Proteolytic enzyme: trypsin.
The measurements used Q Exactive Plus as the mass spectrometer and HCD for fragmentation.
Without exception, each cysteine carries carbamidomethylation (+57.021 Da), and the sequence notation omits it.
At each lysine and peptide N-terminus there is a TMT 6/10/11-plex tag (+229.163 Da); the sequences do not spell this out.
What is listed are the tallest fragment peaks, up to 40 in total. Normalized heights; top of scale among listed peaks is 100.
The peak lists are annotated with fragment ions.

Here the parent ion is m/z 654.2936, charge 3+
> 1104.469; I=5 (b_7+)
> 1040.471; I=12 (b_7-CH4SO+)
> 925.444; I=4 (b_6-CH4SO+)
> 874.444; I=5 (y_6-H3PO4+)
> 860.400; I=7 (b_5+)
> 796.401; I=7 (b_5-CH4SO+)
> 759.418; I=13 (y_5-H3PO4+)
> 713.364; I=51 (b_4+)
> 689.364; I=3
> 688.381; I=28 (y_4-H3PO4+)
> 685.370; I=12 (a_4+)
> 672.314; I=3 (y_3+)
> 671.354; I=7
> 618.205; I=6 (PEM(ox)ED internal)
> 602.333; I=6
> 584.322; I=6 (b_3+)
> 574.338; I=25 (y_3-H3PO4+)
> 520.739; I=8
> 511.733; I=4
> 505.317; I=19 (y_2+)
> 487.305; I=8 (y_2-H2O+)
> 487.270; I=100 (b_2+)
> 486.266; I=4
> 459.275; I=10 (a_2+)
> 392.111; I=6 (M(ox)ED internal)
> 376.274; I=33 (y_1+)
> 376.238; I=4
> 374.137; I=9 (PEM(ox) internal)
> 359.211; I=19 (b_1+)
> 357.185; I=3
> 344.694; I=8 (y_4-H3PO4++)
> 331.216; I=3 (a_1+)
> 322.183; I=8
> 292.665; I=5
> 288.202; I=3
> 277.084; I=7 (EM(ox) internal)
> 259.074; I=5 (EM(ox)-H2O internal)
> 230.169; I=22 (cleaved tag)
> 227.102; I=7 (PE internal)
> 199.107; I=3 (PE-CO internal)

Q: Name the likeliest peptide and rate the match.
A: EQPEM(ox)EDANS(ph)EK
P(correct): 99%
Other candidates: none close

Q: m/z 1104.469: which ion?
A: The peak at m/z 1104.469 is the ion b_7+, which here means the first 7 residues (EQPEMED), charge 1+.

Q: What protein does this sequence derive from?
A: Serine/threonine-protein kinase PRP4 homolog (PRP4K, Q13523), residues 11 to 22.

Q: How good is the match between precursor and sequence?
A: The calculated m/z equals 654.2919; accordingly, the error equals +2.6 ppm.